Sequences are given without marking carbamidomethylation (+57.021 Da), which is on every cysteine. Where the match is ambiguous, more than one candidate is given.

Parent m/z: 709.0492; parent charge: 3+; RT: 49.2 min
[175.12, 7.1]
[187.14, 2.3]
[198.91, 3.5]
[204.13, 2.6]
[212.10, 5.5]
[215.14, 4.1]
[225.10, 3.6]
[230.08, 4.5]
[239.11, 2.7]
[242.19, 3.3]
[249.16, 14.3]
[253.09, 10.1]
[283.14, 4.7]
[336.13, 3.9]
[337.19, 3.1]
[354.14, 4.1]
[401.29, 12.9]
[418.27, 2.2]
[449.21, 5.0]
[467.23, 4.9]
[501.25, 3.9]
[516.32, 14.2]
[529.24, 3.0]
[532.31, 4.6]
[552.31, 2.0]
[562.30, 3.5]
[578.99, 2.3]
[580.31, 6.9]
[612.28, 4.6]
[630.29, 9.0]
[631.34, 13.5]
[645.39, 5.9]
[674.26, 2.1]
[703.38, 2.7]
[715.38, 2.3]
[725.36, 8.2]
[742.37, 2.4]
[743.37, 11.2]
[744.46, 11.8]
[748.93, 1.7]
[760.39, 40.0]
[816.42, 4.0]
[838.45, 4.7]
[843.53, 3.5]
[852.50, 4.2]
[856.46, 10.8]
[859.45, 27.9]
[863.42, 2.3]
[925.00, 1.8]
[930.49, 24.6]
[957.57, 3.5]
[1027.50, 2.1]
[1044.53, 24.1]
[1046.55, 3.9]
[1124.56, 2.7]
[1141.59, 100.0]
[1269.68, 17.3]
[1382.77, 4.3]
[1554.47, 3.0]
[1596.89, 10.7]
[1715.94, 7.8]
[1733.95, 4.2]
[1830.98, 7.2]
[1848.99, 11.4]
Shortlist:
- YIDHTLLKPNAVEDDIIR, probability 99%
Elemental formula: C95H153N25O30 | Precursor error: +2.0 ppm | Matched intensity: 84% | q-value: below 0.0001 | Protein: Deoxyribose-phosphate aldolase (deoC, A0A0B7GYM3) | Residues the ladder does not order: Y1-I2
Annotated peaks: y1 +R 175.12; y3 +II 401.29; y4 +D 516.32; y5 +D 631.34; y6 +E 760.39; y7 +V 859.45; y8 +A 930.49; y9 +N 1044.53; y10 +P 1141.59; y11 +K 1269.68; y12 +L 1382.77; y14 +TL 1596.89; y15 +H 1733.95; y16 +D 1848.99; y16(2+) 925.00; b4 529.24; b5 +T 630.29; b6 +L 743.37; b7 +L 856.46; y6-H2O 742.37; y9-NH3 1027.50; y10-NH3 1124.56; y15-H2O 1715.94; y16-H2O 1830.98; b5-H2O 612.28; b6-H2O 725.36; b7-H2O 838.45; a2 249.16; a4 501.25; a6 715.38; parent-NH3(3+) 703.38; int(TL-CO) 187.14; int(PN) 212.10; int(TL) 215.14; int(DH-CO) 225.10; int(HT) 239.11; int(LK) 242.19; int(DH) 253.09; int(PNA) 283.14; int(DHT-H2O) 336.13; int(DHT) 354.14; int(IDHT) 467.23

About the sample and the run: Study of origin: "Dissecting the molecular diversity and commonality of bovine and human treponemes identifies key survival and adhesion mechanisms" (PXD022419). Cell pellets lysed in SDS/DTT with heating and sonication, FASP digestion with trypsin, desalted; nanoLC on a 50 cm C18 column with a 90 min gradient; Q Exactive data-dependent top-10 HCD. Sample conditions: organism: Treponema phagedenis; material: cell pellet. Digestion: trypsin. MS used: Q Exactive.